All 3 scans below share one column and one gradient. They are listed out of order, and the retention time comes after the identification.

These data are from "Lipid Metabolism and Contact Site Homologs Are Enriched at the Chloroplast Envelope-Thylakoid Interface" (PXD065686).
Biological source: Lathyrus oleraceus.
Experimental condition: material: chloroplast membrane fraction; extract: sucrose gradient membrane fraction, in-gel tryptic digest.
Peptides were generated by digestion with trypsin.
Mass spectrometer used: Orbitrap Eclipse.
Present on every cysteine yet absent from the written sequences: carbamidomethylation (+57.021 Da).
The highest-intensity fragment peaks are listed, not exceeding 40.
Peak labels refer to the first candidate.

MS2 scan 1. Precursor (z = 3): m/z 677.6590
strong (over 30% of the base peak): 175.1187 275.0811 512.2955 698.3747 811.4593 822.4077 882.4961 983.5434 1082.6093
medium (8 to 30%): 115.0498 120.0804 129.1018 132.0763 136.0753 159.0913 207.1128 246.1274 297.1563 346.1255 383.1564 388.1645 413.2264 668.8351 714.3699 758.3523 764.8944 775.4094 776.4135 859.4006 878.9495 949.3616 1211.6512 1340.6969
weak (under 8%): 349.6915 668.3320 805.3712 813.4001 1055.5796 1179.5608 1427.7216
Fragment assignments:
- 175.12: y1
- 413.23: y3
- 512.30: y4
- 698.37: y5
- 349.69: y5 2+
- 811.46: y6
- 882.50: y7
- 983.54: y8
- 1082.61: y9
- 1211.65: y10
- 1340.70: y11
- 1427.72: y12
- 714.37: y12 2+
- 764.89: y13 2+
- 822.41: y14 2+
- 878.95: y15 2+
- 275.08: b2
- 388.16: b3
- 949.36: b8
- 813.40: y14-H2O 2+
- 346.13: internal SEE
- 159.09: immonium W
Candidate peptides:
  NCLDTSEEVTALWVTHR (prob. 0.99)
tR = 79.9 min

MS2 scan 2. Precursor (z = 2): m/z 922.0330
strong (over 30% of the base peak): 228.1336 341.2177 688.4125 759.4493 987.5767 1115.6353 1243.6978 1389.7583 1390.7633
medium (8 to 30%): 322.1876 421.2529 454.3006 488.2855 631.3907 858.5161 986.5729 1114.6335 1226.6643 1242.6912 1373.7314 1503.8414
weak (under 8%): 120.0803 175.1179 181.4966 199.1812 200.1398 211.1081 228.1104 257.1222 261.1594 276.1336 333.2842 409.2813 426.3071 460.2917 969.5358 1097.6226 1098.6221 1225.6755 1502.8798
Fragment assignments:
- 175.12: y1
- 322.19: y2
- 421.25: y3
- 631.39: y5
- 688.41: y6
- 759.45: y7
- 858.52: y8
- 986.57: y9
- 1114.63: y10
- 1242.69: y11
- 1389.76: y12
- 228.13: b2
- 341.22: b3
- 454.30: b4
- 1225.68: y11-NH3
- 211.11: b2-NH3
- 200.14: a2
- 426.31: a4
- 257.12: internal QQ
- 261.16: internal IF
- 276.13: internal FQ
- 488.29: internal NLIF
- 120.08: immonium F
- 987.58: y9 isotope
Candidate peptides:
  LNLIFQQQVAGPIVFR (prob. 0.99)
tR = 100.5 min

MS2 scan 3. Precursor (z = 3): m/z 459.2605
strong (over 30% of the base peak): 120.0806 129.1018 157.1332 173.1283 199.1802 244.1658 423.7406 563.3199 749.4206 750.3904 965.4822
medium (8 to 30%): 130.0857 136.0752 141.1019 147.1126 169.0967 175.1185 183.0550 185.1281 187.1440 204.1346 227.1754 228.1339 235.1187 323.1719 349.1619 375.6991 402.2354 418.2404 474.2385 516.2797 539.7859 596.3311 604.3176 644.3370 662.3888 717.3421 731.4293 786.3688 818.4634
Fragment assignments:
- 147.11: y1
- 204.13: y2
- 402.24: y4
- 516.28: y5
- 750.39: y7
- 375.70: y7 2+
- 965.48: y9
- 539.79: y10 2+
- 596.33: y11 2+
- 185.13: b2
- 129.10: y1-H2O
- 130.09: y1-NH3
- 474.24: y9-H2O 2+
- 157.13: a2
- 349.16: internal PHN
Candidate peptides:
  AILLNTPHNPTGK (prob. 0.99)
tR = 36.9 min